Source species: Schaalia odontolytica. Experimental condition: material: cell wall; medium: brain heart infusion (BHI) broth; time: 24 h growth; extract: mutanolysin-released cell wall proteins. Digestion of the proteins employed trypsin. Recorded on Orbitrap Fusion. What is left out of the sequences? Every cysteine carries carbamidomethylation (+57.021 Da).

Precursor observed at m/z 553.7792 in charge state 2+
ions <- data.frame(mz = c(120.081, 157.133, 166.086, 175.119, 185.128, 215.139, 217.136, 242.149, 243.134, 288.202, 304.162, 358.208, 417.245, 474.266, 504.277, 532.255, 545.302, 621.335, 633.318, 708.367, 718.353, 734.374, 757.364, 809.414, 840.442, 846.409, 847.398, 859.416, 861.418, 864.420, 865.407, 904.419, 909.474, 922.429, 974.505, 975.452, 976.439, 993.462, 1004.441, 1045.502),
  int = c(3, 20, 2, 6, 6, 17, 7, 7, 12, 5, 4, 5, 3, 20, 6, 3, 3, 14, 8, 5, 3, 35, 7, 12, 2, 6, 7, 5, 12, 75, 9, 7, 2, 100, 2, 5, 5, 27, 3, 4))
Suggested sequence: AIGMTESEIR (0.95)
Modified residues: none
Monoisotopic mass: 1105.5438 Da
Precursor mass error: +0.1 ppm
Intensity explained: 51%
Source protein: DNA-directed RNA polymerase subunit beta (rpoB, A0A0V8RY46)
Residues: 220-229
Species: Schaalia odontolytica
Stretches of unproven order: A1-I2
Interpreted peaks:
175.119 y1
288.202 y2
417.245 y3
504.277 y4
633.318 y5
734.374 y6
865.407 y7
922.429 y8
185.128 b2
242.149 b3
847.398 y7-H2O
904.419 y8-H2O
157.133 a2
215.139 internal EI-CO
243.134 internal EI